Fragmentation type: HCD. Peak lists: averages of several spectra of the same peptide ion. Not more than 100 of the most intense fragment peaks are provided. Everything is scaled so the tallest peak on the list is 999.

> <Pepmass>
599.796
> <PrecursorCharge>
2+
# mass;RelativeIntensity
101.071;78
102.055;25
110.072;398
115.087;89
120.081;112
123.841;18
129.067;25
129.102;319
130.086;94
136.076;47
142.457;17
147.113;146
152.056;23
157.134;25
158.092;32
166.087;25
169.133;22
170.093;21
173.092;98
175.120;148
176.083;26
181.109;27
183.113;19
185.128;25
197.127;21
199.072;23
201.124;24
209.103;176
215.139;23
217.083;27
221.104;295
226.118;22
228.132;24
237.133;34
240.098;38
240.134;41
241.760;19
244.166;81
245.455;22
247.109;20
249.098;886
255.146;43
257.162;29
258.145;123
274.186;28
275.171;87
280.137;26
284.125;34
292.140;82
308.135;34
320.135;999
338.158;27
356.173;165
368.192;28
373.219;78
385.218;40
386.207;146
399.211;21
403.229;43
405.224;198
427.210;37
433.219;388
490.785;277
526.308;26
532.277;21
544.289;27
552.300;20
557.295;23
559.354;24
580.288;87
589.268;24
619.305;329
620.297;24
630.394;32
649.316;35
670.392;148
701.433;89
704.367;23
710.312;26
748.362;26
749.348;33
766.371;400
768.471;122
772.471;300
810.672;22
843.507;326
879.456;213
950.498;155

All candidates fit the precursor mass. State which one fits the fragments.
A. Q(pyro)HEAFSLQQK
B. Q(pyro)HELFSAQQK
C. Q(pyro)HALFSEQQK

C; Q(pyro)HALFSEQQK. Matching the b and y ions to the spectrum gives 6 for A, 6 for B and 12 for C.

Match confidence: firm, 99%
Explained peaks: Imm-Q 101.071, Imm-E 102.055, Imm-H 110.072, Imm-F 120.081, y1-H2O 129.102, y1-NH3 130.086, y1 147.113, AL-CO internal 157.134, HA-CO internal 181.109, AL internal 185.128, SE-H2O internal 199.072, HA internal 209.103, SE internal 217.083, a2 221.104, b2 249.098, y2-H2O 257.162, y2-NH3 258.145, y2 275.171, a3 292.140, b3 320.135, y3-H2O 385.218, y3-NH3 386.207, y3 403.229, a4 405.224, b4 433.219, y4 532.277, a5 552.300, b5 580.288, y5 619.305, b6-H2O 649.316, y6-H2O 748.362, y6-NH3 749.348, y6 766.371, y7 879.456, y8 950.498